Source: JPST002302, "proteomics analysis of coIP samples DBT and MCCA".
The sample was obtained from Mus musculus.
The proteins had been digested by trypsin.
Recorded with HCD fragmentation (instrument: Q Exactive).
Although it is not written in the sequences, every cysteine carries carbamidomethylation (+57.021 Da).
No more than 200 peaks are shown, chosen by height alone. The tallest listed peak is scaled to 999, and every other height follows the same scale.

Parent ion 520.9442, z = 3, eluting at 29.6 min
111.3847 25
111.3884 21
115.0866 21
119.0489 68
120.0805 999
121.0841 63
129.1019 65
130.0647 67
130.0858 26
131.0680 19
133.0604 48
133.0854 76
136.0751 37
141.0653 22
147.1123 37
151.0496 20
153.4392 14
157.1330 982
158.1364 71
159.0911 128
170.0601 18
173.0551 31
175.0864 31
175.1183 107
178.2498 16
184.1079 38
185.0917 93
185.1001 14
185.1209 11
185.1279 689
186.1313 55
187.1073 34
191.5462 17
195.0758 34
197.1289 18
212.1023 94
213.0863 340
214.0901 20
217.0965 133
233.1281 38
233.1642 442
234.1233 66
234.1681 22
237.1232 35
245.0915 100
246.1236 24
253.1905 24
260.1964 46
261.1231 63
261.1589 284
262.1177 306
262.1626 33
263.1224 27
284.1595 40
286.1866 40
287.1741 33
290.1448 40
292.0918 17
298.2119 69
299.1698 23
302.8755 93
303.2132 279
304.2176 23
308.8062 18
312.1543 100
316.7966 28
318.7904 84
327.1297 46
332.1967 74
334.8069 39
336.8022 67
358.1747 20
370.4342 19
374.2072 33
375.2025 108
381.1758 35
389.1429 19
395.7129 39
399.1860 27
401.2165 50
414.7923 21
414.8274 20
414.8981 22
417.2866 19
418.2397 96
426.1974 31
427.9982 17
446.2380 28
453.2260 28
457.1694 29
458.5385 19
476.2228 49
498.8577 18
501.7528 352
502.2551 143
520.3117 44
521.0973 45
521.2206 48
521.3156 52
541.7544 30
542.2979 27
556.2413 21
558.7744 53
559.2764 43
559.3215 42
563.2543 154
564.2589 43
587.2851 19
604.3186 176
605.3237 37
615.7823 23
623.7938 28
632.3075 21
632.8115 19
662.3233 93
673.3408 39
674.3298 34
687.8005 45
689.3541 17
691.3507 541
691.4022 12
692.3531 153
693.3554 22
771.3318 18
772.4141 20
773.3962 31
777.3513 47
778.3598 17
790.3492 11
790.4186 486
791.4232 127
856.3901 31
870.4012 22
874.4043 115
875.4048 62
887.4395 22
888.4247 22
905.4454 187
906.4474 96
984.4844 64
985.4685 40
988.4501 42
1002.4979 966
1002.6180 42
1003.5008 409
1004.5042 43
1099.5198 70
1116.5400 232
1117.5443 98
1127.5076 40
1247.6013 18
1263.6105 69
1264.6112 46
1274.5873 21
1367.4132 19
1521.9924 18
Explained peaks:
ion	m/z
Imm-F	120.0805
Imm-F M+1	121.0841
y1-H2O	129.1019
y1-NH3	130.0858
y1	147.1123
a2	157.1330
a2 M+1	158.1364
Imm-W	159.0911
internal NP-CO	184.1079
internal PD-CO	185.0917
b2	185.1279
b2 M+1	186.1313
internal VS	187.1073
internal NP	212.1023
internal PD	213.0863
internal PD M+1	214.0901
internal LF-CO	233.1642
internal FN-CO	234.1233
internal LF-CO M+1	234.1681
internal LF	261.1589
internal FN	262.1177
internal LF M+1	262.1626
internal FN M+1	263.1224
y2-NH3	286.1866
b3	298.2119
y2	303.2132
y2 M+1	304.2176
internal PDV	312.1543
internal NPD	327.1297
internal ALF	332.1967
internal LFN	375.2025
internal SWD	389.1429
y6²⁺	395.7129
internal PDVS	399.1860
y3-NH3	401.2165
y3	418.2397
internal NPDV	426.1974
internal ALFN	446.2380
y7²⁺	453.2260
y8²⁺	501.7528
y8²⁺ M+1	502.2551
b5-NH3	542.2979
y9²⁺	558.7744
y9²⁺ M+1	559.2764
b5	559.3215
y4	604.3186
y4 M+1	605.3237
y10-NH3²⁺	623.7938
y10²⁺	632.3075
y10²⁺ M+1	632.8115
y5-H2O	673.3408
y5-NH3	674.3298
y5	691.3507
y5 M+1	692.3531
y5 M+2	693.3554
y6-H2O	772.4141
y6-NH3	773.3962
y6	790.4186
y6 M+1	791.4232
y7-H2O	887.4395
y7-NH3	888.4247
y7	905.4454
y7 M+1	906.4474
y8-H2O	984.4844
y8-NH3	985.4685
y8	1002.4979
y8 M+1	1003.5008
y8 M+2	1004.5042
y9-NH3	1099.5198
y9	1116.5400
y9 M+1	1117.5443
y10	1263.6105
y10 M+1	1264.6112
Best match: LALFNPDVSWDRK [near certain, 99%]
Molecular formula: C72H109N19O20
Monoisotopic mass: 1559.8096 Da
Explained intensity: 77%
Bond coverage: 11 of 12
Source protein: Cytochrome c oxidase subunit NDUFA4 (Ndufa4, Q62425)
Organism: Mus musculus
Neutral mass: 1559.811 Da
Stretches of unproven order: L1-A2